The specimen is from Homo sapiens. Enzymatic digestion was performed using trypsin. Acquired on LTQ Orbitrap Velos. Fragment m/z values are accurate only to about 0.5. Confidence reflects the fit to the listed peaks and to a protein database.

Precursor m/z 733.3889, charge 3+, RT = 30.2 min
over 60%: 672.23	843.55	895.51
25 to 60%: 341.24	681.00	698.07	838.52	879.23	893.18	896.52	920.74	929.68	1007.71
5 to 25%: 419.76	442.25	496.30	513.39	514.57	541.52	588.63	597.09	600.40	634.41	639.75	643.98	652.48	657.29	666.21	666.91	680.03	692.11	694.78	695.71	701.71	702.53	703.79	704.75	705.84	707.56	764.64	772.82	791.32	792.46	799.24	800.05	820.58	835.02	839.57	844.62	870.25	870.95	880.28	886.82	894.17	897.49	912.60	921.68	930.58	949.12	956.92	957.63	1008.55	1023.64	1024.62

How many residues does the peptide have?
Its length is 21 residues.

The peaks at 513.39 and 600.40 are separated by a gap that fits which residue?
The spacing comes out at 87.01. That corresponds to serine (S), residue mass 87.03.

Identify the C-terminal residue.
Lysine, i.e. K.

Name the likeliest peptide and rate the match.
AITQVSKGTC(+57.02)EQGPSIVTPPK (near certain)

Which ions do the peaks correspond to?
341.24 y3; 442.25 y4; 541.52 y5; 838.52 y8; 895.51 y9; 1023.64 y10; 707.56 y13 2+; 800.05 y15 2+; 843.55 y16 2+; 893.18 y17 2+; 956.92 y18 2+; 1007.71 y19 2+; 513.39 b5; 600.40 b6; 588.63 b11 2+; 652.48 b12 2+; 681.00 b13 2+; 772.82 b15 2+; 879.23 b17 2+; 929.68 b18 2+; 496.30 b5-NH3; 920.74 b18-H2O 2+; 820.58 b16-H2O 2+ or y8-H2O; 839.57 y8 iso1; 896.52 y9 iso1; 1024.62 y10 iso1

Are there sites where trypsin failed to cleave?
1, on the C-terminal side of K7.

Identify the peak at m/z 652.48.
The ion observed at m/z 652.48 is b12 2+. It represents the first 12 residues (AITQVSKGTCEQ), charge 2+.